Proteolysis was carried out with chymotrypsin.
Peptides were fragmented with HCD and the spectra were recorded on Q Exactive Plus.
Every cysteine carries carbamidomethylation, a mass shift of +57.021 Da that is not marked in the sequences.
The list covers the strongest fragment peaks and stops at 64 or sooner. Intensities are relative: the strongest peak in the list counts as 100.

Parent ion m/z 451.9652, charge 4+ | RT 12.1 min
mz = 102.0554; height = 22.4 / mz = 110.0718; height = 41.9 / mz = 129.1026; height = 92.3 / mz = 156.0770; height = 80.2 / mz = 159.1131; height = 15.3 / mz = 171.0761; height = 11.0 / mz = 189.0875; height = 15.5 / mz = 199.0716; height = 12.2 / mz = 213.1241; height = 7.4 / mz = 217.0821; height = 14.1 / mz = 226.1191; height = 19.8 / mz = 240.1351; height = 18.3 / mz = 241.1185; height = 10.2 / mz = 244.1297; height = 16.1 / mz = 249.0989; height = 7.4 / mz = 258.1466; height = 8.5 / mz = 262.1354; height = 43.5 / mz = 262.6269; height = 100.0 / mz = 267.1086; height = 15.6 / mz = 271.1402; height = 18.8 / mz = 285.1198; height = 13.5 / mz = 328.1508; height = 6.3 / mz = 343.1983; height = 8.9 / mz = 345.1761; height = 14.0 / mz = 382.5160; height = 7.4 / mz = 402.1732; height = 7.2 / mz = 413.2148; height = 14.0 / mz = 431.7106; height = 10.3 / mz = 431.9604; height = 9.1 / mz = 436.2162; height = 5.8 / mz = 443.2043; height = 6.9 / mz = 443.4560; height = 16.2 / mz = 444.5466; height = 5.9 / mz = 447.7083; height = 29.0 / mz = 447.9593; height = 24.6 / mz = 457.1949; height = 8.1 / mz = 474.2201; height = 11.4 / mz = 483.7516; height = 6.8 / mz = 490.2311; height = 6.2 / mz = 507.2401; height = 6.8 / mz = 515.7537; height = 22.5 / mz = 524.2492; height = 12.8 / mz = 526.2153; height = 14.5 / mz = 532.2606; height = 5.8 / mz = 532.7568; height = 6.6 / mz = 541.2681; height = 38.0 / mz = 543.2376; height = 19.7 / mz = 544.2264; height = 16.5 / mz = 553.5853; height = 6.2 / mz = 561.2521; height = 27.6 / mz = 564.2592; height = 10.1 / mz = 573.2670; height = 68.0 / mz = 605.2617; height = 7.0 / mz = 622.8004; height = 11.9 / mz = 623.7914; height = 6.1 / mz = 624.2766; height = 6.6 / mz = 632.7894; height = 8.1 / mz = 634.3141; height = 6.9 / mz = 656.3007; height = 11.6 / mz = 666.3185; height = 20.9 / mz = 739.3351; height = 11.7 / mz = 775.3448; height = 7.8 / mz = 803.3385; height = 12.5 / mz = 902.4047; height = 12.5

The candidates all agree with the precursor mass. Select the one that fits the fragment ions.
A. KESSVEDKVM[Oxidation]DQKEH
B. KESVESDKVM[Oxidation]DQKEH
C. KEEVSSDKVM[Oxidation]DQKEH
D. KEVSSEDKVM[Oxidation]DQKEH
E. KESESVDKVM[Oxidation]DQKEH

E
The counts of b and y ions that match are 16 for A, 16 for B, 15 for C, 15 for D and 21 for E.

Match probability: 99%
Annotation: 102.06 Imm-E; 110.07 Imm-H; 156.08 y1; 189.09 int(ES-CO); 199.07 int(ES-H2O); 217.08 int(ES); 240.14 b2-H2O; 241.12 b2-NH3; 244.13 int(DK); 258.15 b2; 262.14 y4-H2O++; 262.63 y4-NH3++; 267.11 y2-H2O; 271.14 y4++; 285.12 y2; 328.15 b3-NH3; 343.20 int(VDK); 345.18 b3; 382.52 y9+++; 402.17 y6++; 413.21 y3; 444.55 y11+++; 447.71 parent-NH3++++; 447.96 parent-NH3++++ M+1; 457.19 b4-NH3; 474.22 b4; 483.75 y8-CH4SO++; 490.23 int(DKVM[Oxidation]); 507.24 y8-NH3++; 515.75 y8++; 524.25 y4-NH3; 541.27 y4; 543.24 b5-H2O; 544.23 b5-NH3; 561.25 b5; 564.26 y9-H2O++; 573.27 y9++; 622.80 y10++; 623.79 b11-H2O++; 624.28 b11-NH3++; 632.79 b11++; 634.31 y11-CH4SO++; 656.30 y5; 666.32 y11++; 739.34 y6-CH4SO; 775.34 b7; 803.34 y6; 902.40 y7